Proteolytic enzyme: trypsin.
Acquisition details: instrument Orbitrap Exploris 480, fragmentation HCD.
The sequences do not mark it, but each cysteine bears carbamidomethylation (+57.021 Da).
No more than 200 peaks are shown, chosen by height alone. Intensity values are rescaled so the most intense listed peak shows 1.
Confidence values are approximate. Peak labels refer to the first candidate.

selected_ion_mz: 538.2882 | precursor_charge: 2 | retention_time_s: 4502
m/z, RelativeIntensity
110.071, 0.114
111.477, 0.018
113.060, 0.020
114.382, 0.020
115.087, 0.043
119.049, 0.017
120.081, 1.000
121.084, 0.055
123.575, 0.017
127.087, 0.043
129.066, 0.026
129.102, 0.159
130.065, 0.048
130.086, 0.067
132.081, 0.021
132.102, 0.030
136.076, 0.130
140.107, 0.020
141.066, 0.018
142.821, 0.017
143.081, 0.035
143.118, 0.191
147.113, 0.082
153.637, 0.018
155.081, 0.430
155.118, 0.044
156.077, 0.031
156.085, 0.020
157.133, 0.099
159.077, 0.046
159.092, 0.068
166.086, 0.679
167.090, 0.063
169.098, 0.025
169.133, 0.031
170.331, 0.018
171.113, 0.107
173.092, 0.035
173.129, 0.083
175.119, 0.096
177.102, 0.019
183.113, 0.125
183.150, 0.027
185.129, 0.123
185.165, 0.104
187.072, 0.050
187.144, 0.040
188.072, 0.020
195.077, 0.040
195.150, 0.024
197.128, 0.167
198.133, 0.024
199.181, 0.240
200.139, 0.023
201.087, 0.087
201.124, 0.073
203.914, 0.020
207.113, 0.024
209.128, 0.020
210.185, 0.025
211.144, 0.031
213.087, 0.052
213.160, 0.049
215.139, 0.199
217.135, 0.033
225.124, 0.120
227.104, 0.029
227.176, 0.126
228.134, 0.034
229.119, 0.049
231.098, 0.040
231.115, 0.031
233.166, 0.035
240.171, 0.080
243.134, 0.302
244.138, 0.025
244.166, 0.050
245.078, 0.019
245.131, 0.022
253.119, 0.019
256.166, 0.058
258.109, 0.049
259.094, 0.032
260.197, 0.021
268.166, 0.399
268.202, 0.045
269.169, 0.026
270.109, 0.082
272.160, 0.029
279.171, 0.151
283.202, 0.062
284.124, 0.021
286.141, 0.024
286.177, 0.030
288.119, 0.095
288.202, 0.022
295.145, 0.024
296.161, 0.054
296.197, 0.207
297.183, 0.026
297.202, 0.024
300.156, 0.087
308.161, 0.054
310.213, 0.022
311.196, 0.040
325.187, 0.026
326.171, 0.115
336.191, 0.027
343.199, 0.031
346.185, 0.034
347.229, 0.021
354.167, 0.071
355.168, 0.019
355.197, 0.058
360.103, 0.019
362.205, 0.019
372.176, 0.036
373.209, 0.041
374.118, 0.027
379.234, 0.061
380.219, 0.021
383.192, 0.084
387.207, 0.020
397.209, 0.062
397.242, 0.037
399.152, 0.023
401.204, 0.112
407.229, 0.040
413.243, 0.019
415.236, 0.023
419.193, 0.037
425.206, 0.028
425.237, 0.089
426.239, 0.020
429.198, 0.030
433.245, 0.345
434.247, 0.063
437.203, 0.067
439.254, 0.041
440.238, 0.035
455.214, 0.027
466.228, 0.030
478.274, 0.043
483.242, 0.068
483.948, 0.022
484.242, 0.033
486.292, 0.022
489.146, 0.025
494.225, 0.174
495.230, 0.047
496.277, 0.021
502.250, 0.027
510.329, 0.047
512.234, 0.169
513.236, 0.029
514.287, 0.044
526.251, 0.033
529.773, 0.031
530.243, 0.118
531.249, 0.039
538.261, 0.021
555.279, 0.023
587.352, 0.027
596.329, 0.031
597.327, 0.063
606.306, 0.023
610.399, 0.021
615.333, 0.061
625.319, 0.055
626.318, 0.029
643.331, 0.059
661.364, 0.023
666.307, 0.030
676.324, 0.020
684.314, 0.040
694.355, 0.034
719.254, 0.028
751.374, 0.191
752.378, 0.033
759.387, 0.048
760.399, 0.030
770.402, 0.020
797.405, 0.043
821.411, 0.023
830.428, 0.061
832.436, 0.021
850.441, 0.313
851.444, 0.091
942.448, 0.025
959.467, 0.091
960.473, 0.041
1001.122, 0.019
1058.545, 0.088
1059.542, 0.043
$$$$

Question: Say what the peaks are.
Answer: Imm-F (120.081), y1+ (166.086), internal GIP (268.166), y4+ (433.245), b2+ (243.134), a2+ (215.139), b5-H2O+ (512.234), y2+ (279.171), b2-H2O+ (225.124), b5+ (530.243), internal LETG (401.204), internal ETG (288.119), internal ETG-H2O (270.109), b3-H2O+ (354.167), y4+ isotope (434.247), y1+ isotope (167.090), a6+ (615.333), b6+ (643.331), Imm-F isotope (121.084), b6-H2O+ (625.319), b8+ (797.405), b5+ isotope (531.249), b3+ (372.176), prec-NH3++ (529.773), b5-H2O+ isotope (513.236), internal TGI (272.160), b6-H2O+ isotope (626.318), y3+ (336.191), b4-H2O+ (455.214), a5+ (502.250), internal GIPG (325.187), internal GIP isotope (269.169), b2+ isotope (244.138), y4-H2O+ (415.236), b3-H2O+ isotope (355.168)

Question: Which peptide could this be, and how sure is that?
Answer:
1. ELETGIPGLF 99%

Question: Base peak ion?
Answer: m/z: 120.081 | Ion: Imm-F | Description: the immonium ion of phenylalanine

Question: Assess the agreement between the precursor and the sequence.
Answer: The deviation from the calculated m/z of 538.2871 is +2.0 ppm.

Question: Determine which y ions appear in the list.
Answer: y1, y2, y3 and y4.

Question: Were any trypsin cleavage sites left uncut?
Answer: No missed sites.